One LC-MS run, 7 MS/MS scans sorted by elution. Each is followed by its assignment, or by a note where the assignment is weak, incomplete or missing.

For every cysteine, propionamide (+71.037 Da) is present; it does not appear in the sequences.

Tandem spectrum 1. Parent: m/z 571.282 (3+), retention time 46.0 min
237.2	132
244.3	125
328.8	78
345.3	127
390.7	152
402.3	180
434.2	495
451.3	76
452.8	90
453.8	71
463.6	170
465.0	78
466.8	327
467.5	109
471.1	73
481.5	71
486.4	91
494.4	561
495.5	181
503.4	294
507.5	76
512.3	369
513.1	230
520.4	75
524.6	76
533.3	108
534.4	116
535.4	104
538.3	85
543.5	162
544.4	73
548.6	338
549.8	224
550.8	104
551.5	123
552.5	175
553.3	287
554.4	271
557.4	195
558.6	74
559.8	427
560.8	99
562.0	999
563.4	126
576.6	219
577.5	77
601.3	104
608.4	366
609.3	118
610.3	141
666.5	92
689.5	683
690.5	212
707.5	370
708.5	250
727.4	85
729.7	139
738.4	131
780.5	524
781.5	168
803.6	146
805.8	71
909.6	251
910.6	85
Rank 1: VHPEIINEN[+0.9840]GNPSYK [70%]; else VHPEIINENGN[+0.9840]PSYK [25%]
Taxon: Homo sapiens
Identified fragments for the first candidate:
494.4 → y4
608.4 → y5
780.5 → y7
909.6 → y8
512.3 → y9++
738.4 → y13++
576.6 → b5
689.5 → b6
345.3 → b6++
803.6 → b7
402.3 → b7++
466.8 → b8++
524.6 → b9++
495.5 → y4 iso1
577.5 → b5 iso1
609.3 → y5 iso1
690.5 → b6 iso1
781.5 → y7 iso1
910.6 → y8 iso1

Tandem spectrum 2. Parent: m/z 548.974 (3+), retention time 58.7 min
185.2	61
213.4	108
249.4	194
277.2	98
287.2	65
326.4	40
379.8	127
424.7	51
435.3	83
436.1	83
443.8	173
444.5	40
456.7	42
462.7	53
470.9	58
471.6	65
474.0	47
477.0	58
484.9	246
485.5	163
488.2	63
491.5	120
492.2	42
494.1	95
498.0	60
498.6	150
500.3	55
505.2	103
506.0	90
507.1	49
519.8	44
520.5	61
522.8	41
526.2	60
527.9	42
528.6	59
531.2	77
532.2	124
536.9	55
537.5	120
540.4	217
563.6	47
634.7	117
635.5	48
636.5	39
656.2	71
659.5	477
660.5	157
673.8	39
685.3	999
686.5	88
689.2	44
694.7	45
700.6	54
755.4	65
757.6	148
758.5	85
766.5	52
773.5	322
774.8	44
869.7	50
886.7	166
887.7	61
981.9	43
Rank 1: LYTGKPNLVN[+0.9840]GLQAR [65%]; else LYTGKPNLVNGLQ[+0.9840]AR [35%]
Taxon: Homo sapiens
Identified fragments for the first candidate:
659.5 → y6
379.8 → y7++
634.7 → y12++
685.3 → y13++
766.5 → y14++
277.2 → b2
444.5 → b8++
494.1 → b9++
700.6 → b13++
757.6 → y14-H2O++
435.3 → b4 or b8-H2O++
484.9 → b9-H2O++ or y9-NH3++

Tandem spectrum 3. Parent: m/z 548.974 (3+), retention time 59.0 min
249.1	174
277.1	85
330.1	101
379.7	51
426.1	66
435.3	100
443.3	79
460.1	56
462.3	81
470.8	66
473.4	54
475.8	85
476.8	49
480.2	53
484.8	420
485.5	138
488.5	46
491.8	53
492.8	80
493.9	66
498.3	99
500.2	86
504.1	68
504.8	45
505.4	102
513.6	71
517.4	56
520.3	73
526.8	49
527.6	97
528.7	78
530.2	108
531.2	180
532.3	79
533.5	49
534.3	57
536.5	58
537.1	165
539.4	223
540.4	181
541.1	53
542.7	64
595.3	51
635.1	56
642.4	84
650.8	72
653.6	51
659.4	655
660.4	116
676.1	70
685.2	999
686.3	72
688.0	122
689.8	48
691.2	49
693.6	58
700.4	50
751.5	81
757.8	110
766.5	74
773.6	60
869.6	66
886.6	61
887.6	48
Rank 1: LYTGKPNLVN[+0.9840]GLQAR [60%]; else LYTGKPNLVNGLQ[+0.9840]AR [15%]
Identified fragments for the first candidate:
659.4 → y6
685.2 → y13++
766.5 → y14++
277.1 → b2
435.3 → b4
700.4 → b13++
249.1 → a2
484.8 → b9-H2O++ or y9-NH3++
642.4 → b6-H2O or y6-NH3

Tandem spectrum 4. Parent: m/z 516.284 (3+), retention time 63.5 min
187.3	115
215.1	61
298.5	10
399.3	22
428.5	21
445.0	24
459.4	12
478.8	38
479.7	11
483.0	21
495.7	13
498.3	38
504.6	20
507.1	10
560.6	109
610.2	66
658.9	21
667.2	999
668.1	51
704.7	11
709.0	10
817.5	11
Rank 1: no peptide assigned

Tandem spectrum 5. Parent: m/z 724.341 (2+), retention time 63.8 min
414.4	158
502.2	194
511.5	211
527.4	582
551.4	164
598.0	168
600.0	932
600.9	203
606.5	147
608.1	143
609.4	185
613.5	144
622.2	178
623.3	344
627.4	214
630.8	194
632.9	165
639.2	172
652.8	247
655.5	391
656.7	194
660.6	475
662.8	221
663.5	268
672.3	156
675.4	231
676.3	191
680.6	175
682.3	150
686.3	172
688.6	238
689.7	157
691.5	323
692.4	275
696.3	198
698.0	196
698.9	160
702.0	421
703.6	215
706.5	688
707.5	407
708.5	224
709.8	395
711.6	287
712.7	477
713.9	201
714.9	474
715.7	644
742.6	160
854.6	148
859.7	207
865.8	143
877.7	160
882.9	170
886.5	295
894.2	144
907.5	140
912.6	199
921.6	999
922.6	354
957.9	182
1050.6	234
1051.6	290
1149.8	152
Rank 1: ALNVEPDGTGLTCS [40%]
Identified fragments:
551.4 → y5
709.8 → y7
921.6 → y9
1050.6 → y10
1149.8 → y11
527.4 → b5
606.5 → b6-H2O
715.7 → prec-H2O++
922.6 → y9 iso1

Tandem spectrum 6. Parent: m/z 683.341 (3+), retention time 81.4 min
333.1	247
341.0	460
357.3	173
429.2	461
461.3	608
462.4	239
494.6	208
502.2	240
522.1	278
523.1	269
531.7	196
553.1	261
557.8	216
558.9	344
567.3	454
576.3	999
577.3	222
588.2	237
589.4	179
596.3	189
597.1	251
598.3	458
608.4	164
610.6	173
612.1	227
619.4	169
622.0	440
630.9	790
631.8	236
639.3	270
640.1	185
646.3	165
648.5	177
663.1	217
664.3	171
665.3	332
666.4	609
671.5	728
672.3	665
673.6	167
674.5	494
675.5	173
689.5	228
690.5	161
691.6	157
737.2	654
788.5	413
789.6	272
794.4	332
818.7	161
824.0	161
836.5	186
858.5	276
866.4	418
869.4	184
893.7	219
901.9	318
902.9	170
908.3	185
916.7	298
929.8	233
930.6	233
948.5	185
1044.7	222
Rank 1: EAEM[+15.9949]RN[+0.9840]SILAQVLDQSAR [85%]
Bonds covered: 9 of 17; Taxon: Homo sapiens; Order not fixed by the main ion series: E1-I8, A17-R18
Identified fragments:
333.1 → y3
461.3 → y4
576.3 → y5
689.5 → y6
788.5 → y7
916.7 → y8
494.6 → y9++
948.5 → b8
531.7 → b9++
567.3 → b10++
630.9 → b11++
737.2 → b13++
794.4 → b14++
858.5 → b15++
901.9 → b16++
462.4 → y4 iso1
577.3 → y5 iso1
789.6 → y7 iso1

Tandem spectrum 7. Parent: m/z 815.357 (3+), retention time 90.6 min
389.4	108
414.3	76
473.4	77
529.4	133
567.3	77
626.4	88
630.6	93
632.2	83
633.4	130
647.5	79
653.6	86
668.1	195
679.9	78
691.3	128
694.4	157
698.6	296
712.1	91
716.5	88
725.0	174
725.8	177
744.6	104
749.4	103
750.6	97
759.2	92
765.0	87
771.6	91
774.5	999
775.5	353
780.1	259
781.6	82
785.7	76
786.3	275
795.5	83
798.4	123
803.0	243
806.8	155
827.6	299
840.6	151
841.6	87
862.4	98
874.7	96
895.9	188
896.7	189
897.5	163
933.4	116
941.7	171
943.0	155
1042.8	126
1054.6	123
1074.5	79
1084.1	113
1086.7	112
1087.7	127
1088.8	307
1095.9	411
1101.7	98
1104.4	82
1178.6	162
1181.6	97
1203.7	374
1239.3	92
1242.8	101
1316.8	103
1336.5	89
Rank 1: VYINYYDM[+15.9949]NAANVGWN[+0.9840]NSTFA [30%]; else VYINYYDM[+15.9949]NAANVGWNN[+0.9840]STFA [25%]
Identified fragments for the first candidate:
1181.6 → y11
632.2 → b10++
668.1 → b11++
725.0 → b12++
774.5 → b13++
803.0 → b14++
895.9 → b15++
1104.4 → b19++
473.4 → b4-NH3
798.4 → b6-H2O
1095.9 → b19-H2O++

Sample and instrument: The sample derives from Homo sapiens. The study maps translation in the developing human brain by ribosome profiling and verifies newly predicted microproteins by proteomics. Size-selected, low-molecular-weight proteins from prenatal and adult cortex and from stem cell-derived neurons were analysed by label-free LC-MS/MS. Sample details: material: neurons. The peptides result from digestion with trypsin. Mass spectrometer: LTQ Orbitrap Velos. Fragmentation method: CID. Low-resolution MS/MS; allow 0.5 m/z on fragment masses.